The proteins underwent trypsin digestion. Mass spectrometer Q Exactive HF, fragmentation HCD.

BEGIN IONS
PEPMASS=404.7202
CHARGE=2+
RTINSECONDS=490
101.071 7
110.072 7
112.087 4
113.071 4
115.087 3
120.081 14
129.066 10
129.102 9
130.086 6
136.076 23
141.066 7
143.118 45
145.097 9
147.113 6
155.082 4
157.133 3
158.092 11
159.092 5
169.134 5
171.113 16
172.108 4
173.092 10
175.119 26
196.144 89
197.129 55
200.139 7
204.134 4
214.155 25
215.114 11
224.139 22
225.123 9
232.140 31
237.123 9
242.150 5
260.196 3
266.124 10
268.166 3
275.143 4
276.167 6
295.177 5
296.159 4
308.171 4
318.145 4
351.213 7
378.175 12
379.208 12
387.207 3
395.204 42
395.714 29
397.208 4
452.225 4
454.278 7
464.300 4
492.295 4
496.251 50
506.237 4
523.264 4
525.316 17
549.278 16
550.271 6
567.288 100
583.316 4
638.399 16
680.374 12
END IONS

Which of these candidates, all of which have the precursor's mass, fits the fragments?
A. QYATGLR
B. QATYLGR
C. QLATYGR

QLATYGR, choice C.

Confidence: very strong
Fragment matches: 567.288 [y5], 496.251 [y4], 395.204 [y3], 232.140 [y2], 395.714 [precursor-H2O^2], 175.119 [y1], 214.155 [a2], 136.076 [imm(Y)], 224.139 [b2-H2O], 549.278 [y5-H2O], 680.374 [y6], 378.175 [y3-NH3], 158.092 [y1-NH3], 215.114 [y2-NH3], 173.092 [internal AT], 225.123 [b2-NH3], 145.097 [internal AT-CO], 101.071 [a1], 295.177 [b3-H2O], 242.150 [b2], 275.143 [y5-H2O^2], 296.159 [b3-NH3], 155.082 [internal AT-H2O], 112.087 [imm(R-NH3)], 397.208 [b4-NH3]